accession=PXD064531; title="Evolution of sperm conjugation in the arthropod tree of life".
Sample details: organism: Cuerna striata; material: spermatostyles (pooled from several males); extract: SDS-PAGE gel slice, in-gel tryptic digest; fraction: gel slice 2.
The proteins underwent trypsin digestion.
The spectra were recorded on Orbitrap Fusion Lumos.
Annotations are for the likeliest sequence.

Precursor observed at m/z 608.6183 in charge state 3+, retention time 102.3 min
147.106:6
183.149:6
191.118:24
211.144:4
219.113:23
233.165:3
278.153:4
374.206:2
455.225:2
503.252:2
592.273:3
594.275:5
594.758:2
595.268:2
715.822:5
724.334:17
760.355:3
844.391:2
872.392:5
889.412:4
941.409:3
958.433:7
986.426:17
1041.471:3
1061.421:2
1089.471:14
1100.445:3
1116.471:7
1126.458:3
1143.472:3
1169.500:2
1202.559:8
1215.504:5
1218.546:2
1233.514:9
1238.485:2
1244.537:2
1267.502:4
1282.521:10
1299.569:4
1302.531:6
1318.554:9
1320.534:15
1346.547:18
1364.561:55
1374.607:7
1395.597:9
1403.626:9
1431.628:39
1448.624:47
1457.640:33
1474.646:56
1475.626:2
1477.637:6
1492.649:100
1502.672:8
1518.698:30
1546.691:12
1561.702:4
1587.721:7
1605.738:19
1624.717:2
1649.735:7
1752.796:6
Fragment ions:
- 183.149: internal IP-CO
- 191.118: a2
- 211.144: internal IP
- 219.113: b2
- 278.153: y2
- 374.206: internal PLY
- 844.391: a7
- 872.392: b7
- 958.433: a8
- 986.426: b8
- 1100.445: b9-NH3
- 1282.521: y11
- 1299.569: b11-H2O
- 1374.607: b12
- 1395.597: y12
- 1457.640: b13-H2O
- 1474.646: y13-H2O
- 1492.649: y13
- 1518.698: a14
- 1546.691: b14
- 1587.721: y14-H2O
- 1605.738: y14
- 1752.796: y15
Sequences that fit:
1) AFIPLYENMLSGTAMK plus a calcium ion in place of two protons (+37.947 Da), site not determined: 90%
From protein: Cytosol aminopeptidase (g.23098, A0A1B6G7K8)
Measured neutral mass: 1822.833 Da